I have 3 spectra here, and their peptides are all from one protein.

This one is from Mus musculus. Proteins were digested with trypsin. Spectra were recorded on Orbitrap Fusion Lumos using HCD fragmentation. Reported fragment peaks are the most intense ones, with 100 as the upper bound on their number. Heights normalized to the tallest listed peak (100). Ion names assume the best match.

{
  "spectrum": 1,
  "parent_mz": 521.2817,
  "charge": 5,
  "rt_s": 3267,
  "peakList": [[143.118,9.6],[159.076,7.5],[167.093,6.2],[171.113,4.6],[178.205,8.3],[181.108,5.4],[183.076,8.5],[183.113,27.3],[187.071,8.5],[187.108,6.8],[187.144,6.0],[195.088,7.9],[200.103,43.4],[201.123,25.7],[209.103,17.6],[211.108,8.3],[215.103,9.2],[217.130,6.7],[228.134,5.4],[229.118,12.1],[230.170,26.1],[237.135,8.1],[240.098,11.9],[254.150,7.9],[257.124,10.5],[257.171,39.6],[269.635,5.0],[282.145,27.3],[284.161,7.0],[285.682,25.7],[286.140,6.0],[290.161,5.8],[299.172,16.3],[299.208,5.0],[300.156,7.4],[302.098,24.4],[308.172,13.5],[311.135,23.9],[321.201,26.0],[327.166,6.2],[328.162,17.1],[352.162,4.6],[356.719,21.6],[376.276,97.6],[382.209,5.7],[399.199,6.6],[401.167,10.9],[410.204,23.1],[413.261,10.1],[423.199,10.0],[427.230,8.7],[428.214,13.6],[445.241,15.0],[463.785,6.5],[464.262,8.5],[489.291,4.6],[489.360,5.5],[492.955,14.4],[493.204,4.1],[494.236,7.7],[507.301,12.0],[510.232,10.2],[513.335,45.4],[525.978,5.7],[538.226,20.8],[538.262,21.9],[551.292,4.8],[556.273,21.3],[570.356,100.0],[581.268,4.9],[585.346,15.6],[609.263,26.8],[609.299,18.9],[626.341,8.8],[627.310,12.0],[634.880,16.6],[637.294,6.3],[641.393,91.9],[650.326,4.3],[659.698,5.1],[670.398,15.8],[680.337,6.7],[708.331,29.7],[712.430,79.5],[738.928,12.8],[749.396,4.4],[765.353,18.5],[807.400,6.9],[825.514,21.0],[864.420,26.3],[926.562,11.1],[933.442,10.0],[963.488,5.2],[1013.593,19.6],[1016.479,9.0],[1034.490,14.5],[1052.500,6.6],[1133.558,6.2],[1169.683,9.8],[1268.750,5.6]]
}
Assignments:
376.276  y1 +K[TMT6plex]
513.335  y2 +H
257.171  y2²⁺
570.356  y3 +G
285.682  y3²⁺
641.393  y4 +A
321.201  y4²⁺
712.430  y5 +A
356.719  y5²⁺
825.514  y6 +L
413.261  y6²⁺
926.562  y7 +T
463.785  y7²⁺
1013.593  y8 +S
507.301  y8²⁺
1169.683  y10 +GV
585.346  y10²⁺
1268.750  y11 +V
634.880  y11²⁺
670.398  y12²⁺ +A
738.928  y13²⁺ +H
492.955  y13³⁺
525.978  y14³⁺ +V
626.341  y17³⁺ +DAD
229.118  b2 +EV
300.156  b3 +A
428.214  b4 +Q
556.273  b5 +Q
627.310  b6 +A
211.108  b2-H2O
282.145  b3-H2O
410.204  b4-H2O
538.262  b5-H2O
609.299  b6-H2O
201.123  a2
143.118  int VA-CO
159.076  int DA-CO
167.093  int GH-CO
171.113  int VA
181.108  int HA-CO
187.071  int DA
187.108  int VS
195.088  int GH
200.103  int AQ
209.103  int HA
215.103  int VD
228.134  int AVG
237.135  int VH
257.124  int QQ
286.140  int AVD
299.172  int VAQ
302.098  int DAD
308.172  int VHA
328.162  int AQQ
352.162  int DVH
399.199  int AQQA
401.167  int VDAD
423.199  int ADVH
427.230  int VAQQ
230.170  tag ion
Likeliest peptide: EVAQQAVDADVHAVGVSTLAAGHK[TMT6plex] (99%)

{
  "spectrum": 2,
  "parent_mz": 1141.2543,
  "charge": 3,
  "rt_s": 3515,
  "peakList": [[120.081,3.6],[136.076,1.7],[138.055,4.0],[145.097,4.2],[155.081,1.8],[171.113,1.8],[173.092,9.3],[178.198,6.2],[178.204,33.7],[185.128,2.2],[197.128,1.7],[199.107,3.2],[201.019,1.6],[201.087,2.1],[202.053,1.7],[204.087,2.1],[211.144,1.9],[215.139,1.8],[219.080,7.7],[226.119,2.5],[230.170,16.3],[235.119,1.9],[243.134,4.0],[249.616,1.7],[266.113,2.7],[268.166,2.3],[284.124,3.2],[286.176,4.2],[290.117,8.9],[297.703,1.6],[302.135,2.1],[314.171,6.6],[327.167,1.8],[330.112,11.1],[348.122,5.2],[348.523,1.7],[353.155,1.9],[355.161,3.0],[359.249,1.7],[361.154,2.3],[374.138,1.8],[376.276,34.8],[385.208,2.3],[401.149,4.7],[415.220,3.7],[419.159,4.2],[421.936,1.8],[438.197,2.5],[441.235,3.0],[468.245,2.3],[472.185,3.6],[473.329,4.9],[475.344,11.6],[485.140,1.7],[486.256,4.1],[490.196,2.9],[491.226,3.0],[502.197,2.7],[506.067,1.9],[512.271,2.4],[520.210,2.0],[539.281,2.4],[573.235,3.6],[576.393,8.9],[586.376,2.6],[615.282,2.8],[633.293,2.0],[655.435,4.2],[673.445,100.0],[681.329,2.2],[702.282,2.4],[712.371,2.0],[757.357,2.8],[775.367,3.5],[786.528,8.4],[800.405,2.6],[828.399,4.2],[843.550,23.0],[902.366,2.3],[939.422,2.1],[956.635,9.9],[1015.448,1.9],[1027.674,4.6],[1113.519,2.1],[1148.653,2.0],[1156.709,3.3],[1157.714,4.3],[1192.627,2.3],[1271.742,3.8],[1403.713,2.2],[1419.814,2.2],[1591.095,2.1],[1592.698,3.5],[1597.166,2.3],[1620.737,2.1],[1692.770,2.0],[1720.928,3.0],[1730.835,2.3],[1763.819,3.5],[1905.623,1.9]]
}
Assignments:
376.276  y1 +K[TMT6plex]
475.344  y2 +V
576.393  y3 +T
673.445  y4 +P
786.528  y5 +L
843.550  y6 +G
956.635  y7 +L
1027.674  y8 +A
1156.709  y9 +E
1271.742  y10 +D
1720.928  y14
173.092  b2 +TA
286.176  b3 +I
415.220  b4 +E
486.256  b5 +A
633.293  b6 +M[Oxidation]
775.367  b8 +AA
359.249  y1-NH3
655.435  y4-H2O
1192.627  y21-NH3²⁺
155.081  b2-H2O
268.166  b3-H2O
468.245  b5-H2O
615.282  b6-H2O
757.357  b8-H2O
145.097  a2
171.113  int AV
185.128  int AI
199.107  int PT
201.087  int EA
211.144  int LP
215.139  int IE-CO
219.080  int AM[Oxidation]
243.134  int IE
290.117  int AM[Oxidation]A
314.171  int AIE
330.112  int EAM[Oxidation]-H2O
348.122  int EAM[Oxidation]
353.155  int HTN
361.154  int AM[Oxidation]AA
385.208  int AIEA
419.159  int EAM[Oxidation]A
120.081  immonium F
230.170  tag ion
1157.714  y9 iso1
Likeliest peptide: TAIEAM[Oxidation]AAVFGGTQSLHTNSFDEALGLPTVK[TMT6plex] (99%)

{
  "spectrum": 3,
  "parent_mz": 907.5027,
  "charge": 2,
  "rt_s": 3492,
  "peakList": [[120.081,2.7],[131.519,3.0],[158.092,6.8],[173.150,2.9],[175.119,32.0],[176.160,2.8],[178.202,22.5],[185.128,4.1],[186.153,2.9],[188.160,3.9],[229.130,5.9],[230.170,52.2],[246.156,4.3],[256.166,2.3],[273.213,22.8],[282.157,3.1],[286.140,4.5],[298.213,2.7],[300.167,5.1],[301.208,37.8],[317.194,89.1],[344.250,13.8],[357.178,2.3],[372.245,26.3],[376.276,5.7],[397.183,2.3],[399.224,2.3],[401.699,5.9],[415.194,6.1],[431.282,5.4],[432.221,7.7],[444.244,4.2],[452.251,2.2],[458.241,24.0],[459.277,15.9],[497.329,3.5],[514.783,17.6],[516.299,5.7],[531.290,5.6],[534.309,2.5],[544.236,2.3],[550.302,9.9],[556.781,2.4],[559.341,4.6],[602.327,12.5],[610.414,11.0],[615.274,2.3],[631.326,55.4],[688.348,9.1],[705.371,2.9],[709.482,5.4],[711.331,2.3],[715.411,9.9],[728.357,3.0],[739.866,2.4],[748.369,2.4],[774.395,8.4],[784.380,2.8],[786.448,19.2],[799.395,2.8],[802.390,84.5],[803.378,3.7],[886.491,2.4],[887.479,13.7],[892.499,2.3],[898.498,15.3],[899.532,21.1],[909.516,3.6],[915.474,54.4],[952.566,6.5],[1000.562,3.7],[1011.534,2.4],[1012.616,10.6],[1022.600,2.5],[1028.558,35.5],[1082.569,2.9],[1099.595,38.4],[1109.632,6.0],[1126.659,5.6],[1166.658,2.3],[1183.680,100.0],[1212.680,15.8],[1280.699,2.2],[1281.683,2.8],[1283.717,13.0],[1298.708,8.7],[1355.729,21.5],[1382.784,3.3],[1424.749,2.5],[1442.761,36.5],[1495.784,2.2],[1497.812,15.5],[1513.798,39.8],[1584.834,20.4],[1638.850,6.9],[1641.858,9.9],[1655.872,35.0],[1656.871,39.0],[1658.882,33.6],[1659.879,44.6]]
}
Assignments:
175.119  y1 +R
246.156  y2 +A
317.194  y3 +A
432.221  y4 +D
531.290  y5 +V
602.327  y6 +A
715.411  y7 +L
786.448  y8 +A
899.532  y9 +L
1012.616  y10 +I
1126.659  y11 +N
1183.680  y12 +G
1298.708  y13 +D
1355.729  y14 +G
1442.761  y15 +S
1513.798  y16 +A
301.208  b1 +[TMT6plex]-A
372.245  b2 +A
459.277  b3 +S
516.299  b4 +G
631.326  b5 +D
688.348  b6 +G
802.390  b7 +N
915.474  b8 +I
1028.558  b9 +L
1099.595  b10 +A
1212.680  b11 +L
1283.717  b12 +A
1382.784  b13 +V
1497.812  b14 +D
158.092  y1-NH3
229.130  y2-NH3
300.167  y3-NH3
415.194  y4-NH3
1109.632  y11-NH3
1166.658  y12-NH3
1280.699  y13-H2O
1281.683  y13-NH3
1424.749  y15-H2O
1495.784  y16-H2O
784.380  b7-H2O
1011.534  b9-NH3
1082.569  b10-NH3
273.213  a1
344.250  a2
431.282  a3
774.395  a7
887.479  a8
1000.562  a9
898.498  precursor-H2O²⁺
185.128  int LA
256.166  int ALA
286.140  int AVD
298.213  int ILA
357.178  int AVDA
399.224  int LAVD
230.170  tag ion
Likeliest peptide: [TMT6plex]-AASGDGNILALAVDAAR (99%)

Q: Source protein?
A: Methylmalonyl-CoA mutase, mitochondrial (Mmut, P16332).

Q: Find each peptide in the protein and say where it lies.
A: TAIEAMAAVFGGTQSLHTNSFDEALGLPTVK (368-398), AASGDGNILALAVDAAR (539-555), EVAQQAVDADVHAVGVSTLAAGHK (654-677).

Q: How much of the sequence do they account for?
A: 10%, that is 72 of 748 residues.